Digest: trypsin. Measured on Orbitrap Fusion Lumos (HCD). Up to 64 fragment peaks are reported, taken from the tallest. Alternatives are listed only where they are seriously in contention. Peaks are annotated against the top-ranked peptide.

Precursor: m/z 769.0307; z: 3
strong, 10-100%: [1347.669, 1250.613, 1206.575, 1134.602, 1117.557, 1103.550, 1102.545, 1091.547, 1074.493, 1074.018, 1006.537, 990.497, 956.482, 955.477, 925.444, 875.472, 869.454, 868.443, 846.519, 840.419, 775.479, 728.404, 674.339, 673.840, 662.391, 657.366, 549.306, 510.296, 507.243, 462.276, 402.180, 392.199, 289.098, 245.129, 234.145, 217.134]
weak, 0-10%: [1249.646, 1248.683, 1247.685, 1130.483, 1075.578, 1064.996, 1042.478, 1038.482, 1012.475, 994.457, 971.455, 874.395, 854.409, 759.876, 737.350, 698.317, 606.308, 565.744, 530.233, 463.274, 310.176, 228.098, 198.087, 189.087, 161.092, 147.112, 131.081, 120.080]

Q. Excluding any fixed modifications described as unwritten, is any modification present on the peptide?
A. Yes. Modification entry: deamidation on N13.

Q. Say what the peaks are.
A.
* 147.11 = y1
* 310.18 = y2
* 510.30 = y4
* 657.37 = y5
* 728.40 = y6
* 875.47 = y7
* 990.50 = y8
* 1091.55 = y9
* 1206.58 = y10
* 1074.02 = y20²⁺
* 854.41 = b9
* 925.44 = b10
* 1012.48 = b11
* 1065.00 = y20-H2O²⁺
* 228.10 = b3-H2O
* 994.46 = b11-H2O
* 131.08 = a2
* 120.08 = imm. F

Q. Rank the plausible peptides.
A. GTSVDGHSLASSN(deam)TDFAFSLYK
Probability: 95%

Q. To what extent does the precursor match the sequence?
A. Expected m/z 769.0255; deviation +6.8 ppm.

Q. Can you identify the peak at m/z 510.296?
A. m/z: 510.296 | Ion: y4 | Description: the last 4 residues (SLYK), charge 1+